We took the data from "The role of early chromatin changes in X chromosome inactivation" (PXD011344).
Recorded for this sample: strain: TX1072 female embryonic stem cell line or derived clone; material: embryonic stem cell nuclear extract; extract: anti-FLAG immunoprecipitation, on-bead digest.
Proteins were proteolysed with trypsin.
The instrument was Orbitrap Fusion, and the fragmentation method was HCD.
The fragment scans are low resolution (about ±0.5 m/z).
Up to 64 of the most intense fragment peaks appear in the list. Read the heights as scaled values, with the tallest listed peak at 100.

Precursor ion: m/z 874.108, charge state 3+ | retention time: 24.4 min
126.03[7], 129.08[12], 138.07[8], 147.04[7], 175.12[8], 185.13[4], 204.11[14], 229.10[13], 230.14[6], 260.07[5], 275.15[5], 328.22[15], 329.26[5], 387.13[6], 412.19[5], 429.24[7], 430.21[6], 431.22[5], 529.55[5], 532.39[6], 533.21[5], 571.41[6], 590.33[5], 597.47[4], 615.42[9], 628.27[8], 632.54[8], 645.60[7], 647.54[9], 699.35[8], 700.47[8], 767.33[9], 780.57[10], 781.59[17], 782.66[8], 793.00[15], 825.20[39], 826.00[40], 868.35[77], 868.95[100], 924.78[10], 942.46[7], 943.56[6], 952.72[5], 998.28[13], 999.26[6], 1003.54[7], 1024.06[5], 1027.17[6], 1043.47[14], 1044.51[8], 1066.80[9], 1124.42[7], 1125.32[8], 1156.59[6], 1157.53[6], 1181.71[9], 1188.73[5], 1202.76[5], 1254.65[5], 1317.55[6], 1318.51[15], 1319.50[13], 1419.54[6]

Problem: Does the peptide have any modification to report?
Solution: No modification to report.

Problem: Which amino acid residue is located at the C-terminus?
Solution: Residue: arginine (R).

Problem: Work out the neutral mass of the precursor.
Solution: 2619.302 Da, which is the difference m/z − 1.00728 multiplied by 3.

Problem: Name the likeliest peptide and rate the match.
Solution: QMQTHFLALKEHLTNEAATGSHR (99%)

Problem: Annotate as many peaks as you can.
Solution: {"y1": 175.12, "y4 2+": 229.10, "b2": 260.07, "b6 2+": 387.13, "y6": 628.27, "y12 2+": 647.54, "y7": 699.35, "y14-NH3 2+ or y14-H2O 2+": 767.33, "b13-H2O 2+": 780.57, "y17 2+": 924.78, "y9": 942.46, "y18 2+": 998.28, "y10": 1043.47, "y10 isotope": 1044.51, "y19 2+": 1066.80, "y11": 1156.59}

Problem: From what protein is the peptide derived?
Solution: Uveal autoantigen with coiled-coil domains and ankyrin repeats (Uaca, Q8CGB3), residues 520 to 542.

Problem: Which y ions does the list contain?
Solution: y1, y4, y6, y7, y9, y10, y11, y12, y17, y18 and y19.